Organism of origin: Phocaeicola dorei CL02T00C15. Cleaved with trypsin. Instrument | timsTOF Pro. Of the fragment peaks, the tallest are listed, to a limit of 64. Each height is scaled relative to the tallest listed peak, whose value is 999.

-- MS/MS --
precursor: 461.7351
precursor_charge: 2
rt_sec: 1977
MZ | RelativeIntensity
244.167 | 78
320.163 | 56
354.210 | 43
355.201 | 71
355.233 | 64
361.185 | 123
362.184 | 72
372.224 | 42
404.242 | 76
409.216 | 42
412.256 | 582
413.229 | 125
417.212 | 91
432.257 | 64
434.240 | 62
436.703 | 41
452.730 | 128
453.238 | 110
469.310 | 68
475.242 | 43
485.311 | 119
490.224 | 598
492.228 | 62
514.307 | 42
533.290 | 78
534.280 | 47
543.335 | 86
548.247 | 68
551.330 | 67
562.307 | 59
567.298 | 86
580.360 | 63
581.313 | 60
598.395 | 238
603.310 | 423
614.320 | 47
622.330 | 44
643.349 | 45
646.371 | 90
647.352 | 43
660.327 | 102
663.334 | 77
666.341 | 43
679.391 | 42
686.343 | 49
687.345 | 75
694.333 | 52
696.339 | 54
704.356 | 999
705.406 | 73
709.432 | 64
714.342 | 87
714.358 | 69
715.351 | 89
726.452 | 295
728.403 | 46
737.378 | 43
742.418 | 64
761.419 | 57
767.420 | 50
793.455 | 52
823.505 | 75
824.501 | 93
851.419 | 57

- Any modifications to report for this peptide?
  No, nothing to report.

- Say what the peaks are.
  - 361.185: y3
- 490.224: y4
- 603.310: y5
- 704.356: y6
- 851.419: y7
- 320.163: b3
- 686.343: y6-H2O
- 417.212: y7-H2O 2+
- 452.730: precursor-H2O 2+

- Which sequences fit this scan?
  AFTLEADR
Probability: 0.99

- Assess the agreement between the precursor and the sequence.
  The calculated m/z comes out at 461.7351, for an error of +0.1 ppm.

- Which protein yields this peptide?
  DUF4251 domain-containing protein (CE91St7_29050, A0A076J704), residues 56 to 63; number of other genes with the same peptide: 4.

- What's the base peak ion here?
  m/z 704.356 is due to y6, that is, the last 6 residues (TLEADR), charge 1+.